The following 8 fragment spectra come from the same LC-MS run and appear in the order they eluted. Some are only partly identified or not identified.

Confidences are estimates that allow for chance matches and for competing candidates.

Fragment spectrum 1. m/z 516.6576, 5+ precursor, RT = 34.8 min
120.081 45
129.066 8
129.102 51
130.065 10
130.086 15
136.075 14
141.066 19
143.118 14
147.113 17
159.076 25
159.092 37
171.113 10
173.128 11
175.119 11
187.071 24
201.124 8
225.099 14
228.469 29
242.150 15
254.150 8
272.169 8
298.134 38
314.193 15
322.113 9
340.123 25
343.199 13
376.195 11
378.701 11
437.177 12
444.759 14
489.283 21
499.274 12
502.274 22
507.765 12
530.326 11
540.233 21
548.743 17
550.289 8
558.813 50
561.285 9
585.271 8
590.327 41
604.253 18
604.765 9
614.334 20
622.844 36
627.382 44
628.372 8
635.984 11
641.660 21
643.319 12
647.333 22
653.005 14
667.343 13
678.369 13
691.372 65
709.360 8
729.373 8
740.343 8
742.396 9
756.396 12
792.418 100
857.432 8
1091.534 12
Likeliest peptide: HSDPWGRQDQQQLDRPFNR[Methyl]GK (possible) / HSDPWGRQDQQQLDR[Methyl]PFNRGK (possible)
The peaks do not settle the modification site.
Annotated peaks under the best match:
120.081 45 immonium F
129.066 8 ?
129.102 51 y(1)-H2O
130.065 10 ?
130.086 15 y(1)-NH3
136.075 14 ?
141.066 19 ?
143.118 14 ?
147.113 17 y(1)
159.076 25 ?
159.092 37 immonium W
171.113 10 ?
173.128 11 ?
175.119 11 ?
187.071 24 ?
201.124 8 ?
225.099 14 b(2)
228.469 29 ?
242.150 15 ?
254.150 8 ?
272.169 8 ?
298.134 38 ?
314.193 15 ?
322.113 9 b(3)-H2O
340.123 25 b(3)
343.199 13 ?
376.195 11 ?
378.701 11 ?
437.177 12 b(4)
444.759 14 y(7) 2+
489.283 21 ?
499.274 12 ?
502.274 22 y(8) 2+
507.765 12 ?
530.326 11 ?
540.233 21 b(9) 2+
548.743 17 ?
550.289 8 ?
558.813 50 y(9) 2+
561.285 9 ?
585.271 8 ?
590.327 41 ?
604.253 18 ?
604.765 9 ?
614.334 20 y(10)-NH3 2+
622.844 36 y(10) 2+
627.382 44 ?
628.372 8 ?
635.984 11 ?
641.660 21 ?
643.319 12 ?
647.333 22 ?
653.005 14 y(16) 3+
667.343 13 ?
678.369 13 ?
691.372 65 ?
709.360 8 ?
729.373 8 ?
740.343 8 int. PWGRQD
742.396 9 y(12)-NH3 2+
756.396 12 ?
792.418 100 ?
857.432 8 ?
1091.534 12 ?

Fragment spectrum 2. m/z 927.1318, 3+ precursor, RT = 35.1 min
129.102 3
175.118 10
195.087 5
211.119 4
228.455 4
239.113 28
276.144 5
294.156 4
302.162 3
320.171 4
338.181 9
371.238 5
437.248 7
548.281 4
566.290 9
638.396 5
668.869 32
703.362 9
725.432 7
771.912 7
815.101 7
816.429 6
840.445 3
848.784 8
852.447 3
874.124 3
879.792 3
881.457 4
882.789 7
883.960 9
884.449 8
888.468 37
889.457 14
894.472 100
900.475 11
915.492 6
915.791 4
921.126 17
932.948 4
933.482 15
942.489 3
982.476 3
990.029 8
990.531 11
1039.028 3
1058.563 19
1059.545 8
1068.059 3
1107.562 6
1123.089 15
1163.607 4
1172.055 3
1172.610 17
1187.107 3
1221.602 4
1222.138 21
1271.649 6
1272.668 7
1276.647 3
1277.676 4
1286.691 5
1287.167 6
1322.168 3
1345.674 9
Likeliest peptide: HTVVEHLVSHHS[Phospho]PQRTESPGIPVR (probable)
Chemical formula: C117H188N39O38P | Matched intensity: 70% | Residues the ladder does not order: H1-T2, S9-H11, P13-E17, P19-I21, P22-V23
Annotated peaks:
129.102 3 ?
175.118 10 y(1)
195.087 5 ?
211.119 4 a(2)
228.455 4 ?
239.113 28 b(2)
276.144 5 ?
294.156 4 ?
302.162 3 ?
320.171 4 b(3)-H2O
338.181 9 b(3)
371.238 5 y(3)
437.248 7 b(4)
548.281 4 b(5)-H2O
566.290 9 b(5)
638.396 5 y(6)
668.869 32 y(12) 2+
703.362 9 b(6)
725.432 7 y(7)
771.912 7 y(14)-H3PO4 2+
815.101 7 ?
816.429 6 b(7)
840.445 3 y(15)-H3PO4 2+
848.784 8 ?
852.447 3 ?
874.124 3 ?
879.792 3 ?
881.457 4 ?
882.789 7 ?
883.960 9 y(16)-H3PO4 2+
884.449 8 ?
888.468 37 ?
889.457 14 ?
894.472 100 parent-H3PO4 3+
900.475 11 ?
915.492 6 b(8)
915.791 4 ?
921.126 17 parent-H2O 3+
932.948 4 y(16) 2+
933.482 15 y(17)-H3PO4 2+
942.489 3 ?
982.476 3 y(17) 2+
990.029 8 y(18)-H3PO4 2+
990.531 11 y(18)-H3PO4 2+ iso1
1039.028 3 y(18) 2+
1058.563 19 y(19)-H3PO4 2+
1059.545 8 ?
1068.059 3 ?
1107.562 6 y(19) 2+
1123.089 15 y(20)-H3PO4 2+
1163.607 4 ?
1172.055 3 y(20) 2+
1172.610 17 y(21)-H3PO4 2+
1187.107 3 ?
1221.602 4 y(21) 2+
1222.138 21 y(22)-H3PO4 2+
1271.649 6 ?
1272.668 7 y(23)-H3PO4 2+
1276.647 3 b(11)
1277.676 4 ?
1286.691 5 ?
1287.167 6 ?
1322.168 3 ?
1345.674 9 b(12)-H3PO4

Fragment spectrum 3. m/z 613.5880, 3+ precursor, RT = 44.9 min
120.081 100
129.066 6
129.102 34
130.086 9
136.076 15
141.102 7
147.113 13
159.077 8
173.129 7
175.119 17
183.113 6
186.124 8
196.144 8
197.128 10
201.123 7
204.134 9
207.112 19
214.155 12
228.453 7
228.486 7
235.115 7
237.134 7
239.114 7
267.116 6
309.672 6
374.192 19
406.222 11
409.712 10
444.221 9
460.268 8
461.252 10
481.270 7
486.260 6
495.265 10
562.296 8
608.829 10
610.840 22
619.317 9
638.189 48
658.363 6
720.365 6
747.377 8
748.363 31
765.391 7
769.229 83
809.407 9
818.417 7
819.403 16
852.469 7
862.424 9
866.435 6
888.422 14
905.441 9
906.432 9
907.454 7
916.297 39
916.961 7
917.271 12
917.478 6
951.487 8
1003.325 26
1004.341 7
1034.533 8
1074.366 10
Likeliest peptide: QIVHTGEASFM[Oxidation]CD[Dehydrated]DCGK (unlikely) / QIVHTGEASFM[Oxidation]CDD[Dehydrated]CGK (unlikely)
The peaks do not settle the modification site.
Annotated peaks under the best match:
120.081 100 immonium F
129.066 6 ?
129.102 34 y(1)-H2O
130.086 9 y(1)-NH3
136.076 15 ?
141.102 7 ?
147.113 13 y(1)
159.077 8 int. TG
173.129 7 ?
175.119 17 ?
183.113 6 ?
186.124 8 y(2)-H2O
196.144 8 ?
197.128 10 ?
201.123 7 ?
204.134 9 y(2)
207.112 19 ?
214.155 12 a(2)
228.453 7 ?
228.486 7 ?
235.115 7 ?
237.134 7 int. VH
239.114 7 int. HT
267.116 6 ?
309.672 6 b(6)-H2O 2+
374.192 19 b(7)-H2O 2+
406.222 11 ?
409.712 10 b(8)-H2O 2+
444.221 9 ?
460.268 8 b(4)-H2O
461.252 10 b(4)-NH3
481.270 7 ?
486.260 6 ?
495.265 10 ?
562.296 8 b(5)-NH3
608.829 10 ?
610.840 22 ?
619.317 9 b(6)-NH3
638.189 48 ?
658.363 6 ?
720.365 6 ?
747.377 8 b(7)-H2O
748.363 31 b(7)-NH3
765.391 7 b(7)
769.229 83 y(7)
809.407 9 ?
818.417 7 b(8)-H2O
819.403 16 b(8)-NH3
852.469 7 ?
862.424 9 ?
866.435 6 ?
888.422 14 ?
905.441 9 b(9)-H2O
906.432 9 b(9)-NH3
907.454 7 ?
916.297 39 y(8)
916.961 7 ?
917.271 12 ?
917.478 6 ?
951.487 8 ?
1003.325 26 y(9)
1004.341 7 ?
1034.533 8 ?
1074.366 10 y(10)

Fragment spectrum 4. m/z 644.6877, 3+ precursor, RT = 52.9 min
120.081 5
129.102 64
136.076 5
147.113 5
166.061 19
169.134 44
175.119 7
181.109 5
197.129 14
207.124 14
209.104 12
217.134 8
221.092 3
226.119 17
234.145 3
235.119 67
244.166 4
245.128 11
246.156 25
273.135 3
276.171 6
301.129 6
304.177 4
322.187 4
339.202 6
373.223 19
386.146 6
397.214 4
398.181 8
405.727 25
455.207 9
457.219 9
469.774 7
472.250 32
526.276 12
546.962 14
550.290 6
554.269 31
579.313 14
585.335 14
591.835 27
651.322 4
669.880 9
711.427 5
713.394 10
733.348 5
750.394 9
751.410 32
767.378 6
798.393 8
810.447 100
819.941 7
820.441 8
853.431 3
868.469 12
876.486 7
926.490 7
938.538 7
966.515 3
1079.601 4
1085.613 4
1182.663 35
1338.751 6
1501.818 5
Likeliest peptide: PVPHYGVPFKPQIPEAR (confident)
Chemical formula: C92H138N24O22 | Matched intensity: 79% | Residues the ladder does not order: P1-V2, P14-E15
Annotated peaks:
120.081 5 immonium F
129.102 64 ?
136.076 5 immonium Y
147.113 5 ?
166.061 19 ?
169.134 44 a(2)
175.119 7 y(1)
181.109 5 ?
197.129 14 b(2)
207.124 14 int. PH-CO
209.104 12 ?
217.134 8 int. PF-CO
221.092 3 int. YG
226.119 17 int. PQ
234.145 3 ?
235.119 67 int. PH
244.166 4 ?
245.128 11 int. PF
246.156 25 y(2)
273.135 3 int. HY-CO
276.171 6 b(3)-H2O
301.129 6 int. HY
304.177 4 ?
322.187 4 ?
339.202 6 int. PQI
373.223 19 int. PFK
386.146 6 ?
397.214 4 y(7)-NH3 2+
398.181 8 int. PHY
405.727 25 y(7) 2+
455.207 9 int. PHYG
457.219 9 int. HYGV
469.774 7 y(8) 2+
472.250 32 y(4)
526.276 12 ?
546.962 14 y(14) 3+
550.290 6 ?
554.269 31 int. PHYGV
579.313 14 y(15) 3+
585.335 14 y(5)
591.835 27 y(10) 2+
651.322 4 b(6)
669.880 9 y(12) 2+
711.427 5 ?
713.394 10 y(6)
733.348 5 ?
750.394 9 b(7)
751.410 32 y(13) 2+
767.378 6 ?
798.393 8 ?
810.447 100 y(7)
819.941 7 y(14) 2+
820.441 8 y(14) 2+ iso1
853.431 3 ?
868.469 12 y(15) 2+
876.486 7 ?
926.490 7 ?
938.538 7 y(8)
966.515 3 ?
1079.601 4 ?
1085.613 4 y(9)
1182.663 35 y(10)
1338.751 6 y(12)
1501.818 5 y(13)

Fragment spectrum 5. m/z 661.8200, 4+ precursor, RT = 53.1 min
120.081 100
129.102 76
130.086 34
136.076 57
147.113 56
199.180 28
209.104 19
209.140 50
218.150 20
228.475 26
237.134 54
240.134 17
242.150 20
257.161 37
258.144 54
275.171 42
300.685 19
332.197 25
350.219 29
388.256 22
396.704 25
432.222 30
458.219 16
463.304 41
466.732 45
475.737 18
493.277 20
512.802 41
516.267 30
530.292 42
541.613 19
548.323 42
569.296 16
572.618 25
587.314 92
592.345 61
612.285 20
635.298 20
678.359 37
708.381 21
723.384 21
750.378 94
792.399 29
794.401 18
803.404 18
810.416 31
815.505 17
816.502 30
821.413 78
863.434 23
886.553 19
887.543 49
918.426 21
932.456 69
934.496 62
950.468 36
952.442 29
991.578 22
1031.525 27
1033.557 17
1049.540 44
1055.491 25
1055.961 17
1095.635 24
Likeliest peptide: HVLIHTGERPFQCSQCS[Dehydrated]M[Oxidation]GFIQK (possible) / HVLIHTGERPFQCS[Dehydrated]QCSM[Oxidation]GFIQK (unlikely)
The peaks do not settle the modification site.
Annotated peaks under the best match:
120.081 100 immonium F
129.102 76 y(1)-H2O
130.086 34 y(1)-NH3
136.076 57 ?
147.113 56 y(1)
199.180 28 ?
209.104 19 ?
209.140 50 a(2)
218.150 20 ?
228.475 26 ?
237.134 54 b(2)
240.134 17 ?
242.150 20 ?
257.161 37 y(2)-H2O
258.144 54 y(2)-NH3
275.171 42 y(2)
300.685 19 b(5) 2+
332.197 25 ?
350.219 29 b(3)
388.256 22 y(3)
396.704 25 ?
432.222 30 ?
458.219 16 ?
463.304 41 b(4)
466.732 45 ?
475.737 18 ?
493.277 20 ?
512.802 41 ?
516.267 30 ?
530.292 42 ?
541.613 19 ?
548.323 42 ?
569.296 16 ?
572.618 25 ?
587.314 92 ?
592.345 61 y(5)
612.285 20 ?
635.298 20 ?
678.359 37 ?
708.381 21 b(12) 2+
723.384 21 ?
750.378 94 ?
792.399 29 ?
794.401 18 b(14)-H2O 2+
803.404 18 b(14) 2+
810.416 31 ?
815.505 17 ?
816.502 30 ?
821.413 78 ?
863.434 23 ?
886.553 19 ?
887.543 49 ?
918.426 21 ?
932.456 69 ?
934.496 62 ?
950.468 36 ?
952.442 29 ?
991.578 22 ?
1031.525 27 ?
1033.557 17 ?
1049.540 44 ?
1055.491 25 ?
1055.961 17 ?
1095.635 24 ?

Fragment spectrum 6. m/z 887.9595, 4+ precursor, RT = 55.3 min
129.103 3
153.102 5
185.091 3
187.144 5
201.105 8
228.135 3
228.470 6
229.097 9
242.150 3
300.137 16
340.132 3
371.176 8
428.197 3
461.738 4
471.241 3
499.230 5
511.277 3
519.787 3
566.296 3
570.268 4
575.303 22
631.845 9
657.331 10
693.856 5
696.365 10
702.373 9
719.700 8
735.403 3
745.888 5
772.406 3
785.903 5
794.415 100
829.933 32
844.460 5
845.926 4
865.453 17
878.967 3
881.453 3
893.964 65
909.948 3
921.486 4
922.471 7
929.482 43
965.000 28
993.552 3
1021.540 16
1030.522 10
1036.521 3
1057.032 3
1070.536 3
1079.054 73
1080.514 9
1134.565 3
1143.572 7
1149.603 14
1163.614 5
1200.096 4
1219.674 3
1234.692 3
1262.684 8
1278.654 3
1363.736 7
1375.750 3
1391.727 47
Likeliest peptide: LDGSQRPPAVQLEPMAAGAAPSPGPGPGPRESVTPR with an M+1 precursor (probable)
Chemical formula: C152H247N47O49S | Matched intensity: 87% | Residues the ladder does not order: L1-R6, P7-A9, P23-P29, R30-R36
Annotated peaks:
129.103 3 ?
153.102 5 ?
185.091 3 int. PS
187.144 5 ?
201.105 8 ?
228.135 3 y(4)-NH3 2+
228.470 6 ?
229.097 9 ?
242.150 3 int. QL
300.137 16 int. PMA
340.132 3 ?
371.176 8 int. PMAA
428.197 3 int. PMAAG
461.738 4 b(9) 2+
471.241 3 ?
499.230 5 int. PMAAGA
511.277 3 b(10) 2+
519.787 3 ?
566.296 3 b(11)-H2O 2+
570.268 4 ?
575.303 22 b(11) 2+
631.845 9 b(12) 2+
657.331 10 b(6)
693.856 5 y(14)-NH3 2+
696.365 10 b(13) 2+
702.373 9 y(14) 2+
719.700 8 y(23) 3+
735.403 3 ?
745.888 5 y(15) 2+
772.406 3 ?
785.903 5 y(16)-NH3 2+
794.415 100 y(16) 2+
829.933 32 y(17) 2+
844.460 5 y(7)
845.926 4 b(16) 2+
865.453 17 y(18) 2+
878.967 3 ?
881.453 3 b(17) 2+
893.964 65 y(19) 2+
909.948 3 ?
921.486 4 ?
922.471 7 b(9)
929.482 43 y(20) 2+
965.000 28 y(21) 2+
993.552 3 a(10)
1021.540 16 b(10)
1030.522 10 y(22) 2+
1036.521 3 ?
1057.032 3 ?
1070.536 3 y(23)-NH3 2+
1079.054 73 y(23) 2+
1080.514 9 ?
1134.565 3 y(24)-H2O 2+
1143.572 7 y(24) 2+
1149.603 14 b(11)
1163.614 5 ?
1200.096 4 y(25) 2+
1219.674 3 ?
1234.692 3 a(12)
1262.684 8 b(12)
1278.654 3 ?
1363.736 7 a(13)
1375.750 3 ?
1391.727 47 b(13)

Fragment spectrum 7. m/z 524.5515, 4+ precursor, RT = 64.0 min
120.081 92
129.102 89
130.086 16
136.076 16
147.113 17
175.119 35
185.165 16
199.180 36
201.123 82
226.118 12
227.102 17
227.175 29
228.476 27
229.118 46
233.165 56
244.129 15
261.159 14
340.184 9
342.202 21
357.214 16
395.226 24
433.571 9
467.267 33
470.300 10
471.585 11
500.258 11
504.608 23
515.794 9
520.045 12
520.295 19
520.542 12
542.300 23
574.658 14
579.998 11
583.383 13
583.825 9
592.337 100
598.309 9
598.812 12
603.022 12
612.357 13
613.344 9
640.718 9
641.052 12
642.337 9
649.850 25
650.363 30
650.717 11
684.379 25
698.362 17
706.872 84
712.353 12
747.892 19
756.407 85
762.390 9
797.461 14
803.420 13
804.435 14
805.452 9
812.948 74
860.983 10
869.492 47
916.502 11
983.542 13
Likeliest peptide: KDILLVNDHLLNFVRER with an M+1 precursor (confident)
Chemical formula: C94H156N28O26 | Matched intensity: 71% | Residues the ladder does not order: H9-L10, L11-E16
Annotated peaks:
120.081 92 immonium F
129.102 89 ?
130.086 16 ?
136.076 16 ?
147.113 17 ?
175.119 35 y(1)
185.165 16 ?
199.180 36 int. IL-CO
201.123 82 int. DI-CO
226.118 12 b(2)-H2O
227.102 17 b(2)-NH3
227.175 29 int. IL
228.476 27 ?
229.118 46 int. DI
233.165 56 ?
244.129 15 b(2)
261.159 14 ?
340.184 9 b(3)-NH3
342.202 21 int. DIL
357.214 16 b(3)
395.226 24 y(9) 3+
433.571 9 y(10) 3+
467.267 33 y(7) 2+
470.300 10 b(4)
471.585 11 y(11) 3+
500.258 11 ?
504.608 23 y(12) 3+
515.794 9 b(9)-H2O 2+
520.045 12 parent-NH3 4+
520.295 19 parent-NH3 4+ iso1
520.542 12 parent-NH3 4+ iso2
542.300 23 y(13) 3+
574.658 14 ?
579.998 11 y(14) 3+
583.383 13 b(5)
583.825 9 y(9)-NH3 2+
592.337 100 y(9) 2+
598.309 9 ?
598.812 12 ?
603.022 12 ?
612.357 13 ?
613.344 9 ?
640.718 9 ?
641.052 12 ?
642.337 9 ?
649.850 25 y(10) 2+
650.363 30 ?
650.717 11 ?
684.379 25 ?
698.362 17 y(11)-NH3 2+
706.872 84 y(11) 2+
712.353 12 ?
747.892 19 y(12)-NH3 2+
756.407 85 y(12) 2+
762.390 9 ?
797.461 14 ?
803.420 13 y(6)-NH3
804.435 14 y(13)-NH3 2+
805.452 9 ?
812.948 74 y(13) 2+
860.983 10 y(14)-NH3 2+
869.492 47 y(14) 2+
916.502 11 y(7)-NH3
983.542 13 y(16) 2+

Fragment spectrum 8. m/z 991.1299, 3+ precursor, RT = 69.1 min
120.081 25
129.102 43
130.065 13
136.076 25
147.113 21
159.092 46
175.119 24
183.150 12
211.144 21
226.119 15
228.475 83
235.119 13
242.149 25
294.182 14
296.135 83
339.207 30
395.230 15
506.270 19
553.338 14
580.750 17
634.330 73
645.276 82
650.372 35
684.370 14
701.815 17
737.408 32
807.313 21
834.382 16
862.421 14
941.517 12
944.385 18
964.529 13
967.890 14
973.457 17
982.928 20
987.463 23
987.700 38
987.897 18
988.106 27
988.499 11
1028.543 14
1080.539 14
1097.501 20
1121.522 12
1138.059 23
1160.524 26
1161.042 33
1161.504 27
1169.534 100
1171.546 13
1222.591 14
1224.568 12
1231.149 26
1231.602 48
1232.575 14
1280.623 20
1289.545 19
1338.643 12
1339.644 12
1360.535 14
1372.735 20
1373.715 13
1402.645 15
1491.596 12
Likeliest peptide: TGHPLQPPLSPLELMEASEHGGCS[Dehydrated]TP[Oxidation]GCK (possible)
Annotated peaks:
120.081 25 ?
129.102 43 y(1)-H2O
130.065 13 ?
136.076 25 ?
147.113 21 y(1)
159.092 46 ?
175.119 24 ?
183.150 12 ?
211.144 21 ?
226.119 15 ?
228.475 83 ?
235.119 13 ?
242.149 25 ?
294.182 14 ?
296.135 83 b(3)
339.207 30 ?
395.230 15 int. PPLS
506.270 19 b(5)
553.338 14 ?
580.750 17 ?
634.330 73 b(6)
645.276 82 ?
650.372 35 ?
684.370 14 b(13) 2+
701.815 17 ?
737.408 32 ?
807.313 21 y(9)
834.382 16 ?
862.421 14 ?
941.517 12 b(9)
944.385 18 y(10)
964.529 13 ?
967.890 14 ?
973.457 17 ?
982.928 20 ?
987.463 23 ?
987.700 38 ?
987.897 18 ?
988.106 27 ?
988.499 11 ?
1028.543 14 b(10)
1080.539 14 ?
1097.501 20 ?
1121.522 12 ?
1138.059 23 ?
1160.524 26 y(23)-H2O 2+
1161.042 33 ?
1161.504 27 ?
1169.534 100 y(23) 2+
1171.546 13 ?
1222.591 14 ?
1224.568 12 y(24)-H2O 2+
1231.149 26 ?
1231.602 48 ?
1232.575 14 ?
1280.623 20 ?
1289.545 19 ?
1338.643 12 y(26) 2+
1339.644 12 ?
1360.535 14 y(14)
1372.735 20 ?
1373.715 13 ?
1402.645 15 ?
1491.596 12 y(15)

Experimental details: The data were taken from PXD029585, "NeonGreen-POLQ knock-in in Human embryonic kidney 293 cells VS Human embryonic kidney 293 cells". This sample is of Homo sapiens origin. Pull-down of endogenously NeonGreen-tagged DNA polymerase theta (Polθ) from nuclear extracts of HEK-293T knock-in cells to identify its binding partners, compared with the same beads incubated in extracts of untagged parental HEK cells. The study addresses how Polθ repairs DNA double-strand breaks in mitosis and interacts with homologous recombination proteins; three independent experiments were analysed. Recorded for this sample: strain: HEK-293T; material: nuclear extract; extract: mNeonGreen-Trap immunoprecipitation. Peptides were produced with trypsin as the protease. Instrument used: Orbitrap Exploris 480. Fragmentation used: HCD.